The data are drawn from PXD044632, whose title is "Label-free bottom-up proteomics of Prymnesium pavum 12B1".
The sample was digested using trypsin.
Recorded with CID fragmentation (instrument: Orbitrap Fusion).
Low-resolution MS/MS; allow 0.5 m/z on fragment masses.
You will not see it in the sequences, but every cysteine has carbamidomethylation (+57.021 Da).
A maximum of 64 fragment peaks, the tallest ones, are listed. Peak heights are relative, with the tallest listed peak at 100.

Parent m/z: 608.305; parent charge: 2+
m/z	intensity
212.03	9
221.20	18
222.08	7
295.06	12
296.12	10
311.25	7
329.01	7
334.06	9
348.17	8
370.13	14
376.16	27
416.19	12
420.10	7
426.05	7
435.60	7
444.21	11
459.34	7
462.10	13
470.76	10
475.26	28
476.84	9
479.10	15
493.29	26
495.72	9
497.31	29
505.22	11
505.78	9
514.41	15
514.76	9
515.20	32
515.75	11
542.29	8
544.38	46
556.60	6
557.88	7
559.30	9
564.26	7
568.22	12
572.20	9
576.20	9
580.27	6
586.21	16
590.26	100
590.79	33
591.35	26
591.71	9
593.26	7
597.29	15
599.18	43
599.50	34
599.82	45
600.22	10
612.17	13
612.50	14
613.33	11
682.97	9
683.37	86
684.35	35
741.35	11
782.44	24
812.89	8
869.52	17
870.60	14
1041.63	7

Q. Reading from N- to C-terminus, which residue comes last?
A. Arginine (R).

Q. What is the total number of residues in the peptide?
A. Number of residues: 12.

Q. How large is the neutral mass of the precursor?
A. 1214.595 Da, where the mass equals 2 times (m/z − 1.00728).

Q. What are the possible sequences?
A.
* TSSASVAHVNSR - 99%

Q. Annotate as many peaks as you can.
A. 683.37 is y6, 599.18 is p-H2O^2+, 684.35 is y6 isotope, 515.20 is b6-H2O, 475.26 is y4, 376.16 is y3, 782.44 is y7, 869.52 is y8, 586.21 is b7-H2O, 514.41 is y10^2+, 416.19 is b5-H2O, 741.35 is b8, 470.76 is y9^2+, 1041.63 is b11, 557.88 is y11^2+

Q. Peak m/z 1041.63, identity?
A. That's b11 at m/z 1041.63, in other words the first 11 residues (TSSASVAHVNS), charge 1+.

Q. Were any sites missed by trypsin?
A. No.

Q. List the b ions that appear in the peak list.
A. b8 and b11.

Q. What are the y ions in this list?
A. y3, y4, y6, y7, y8, y9, y10 and y11.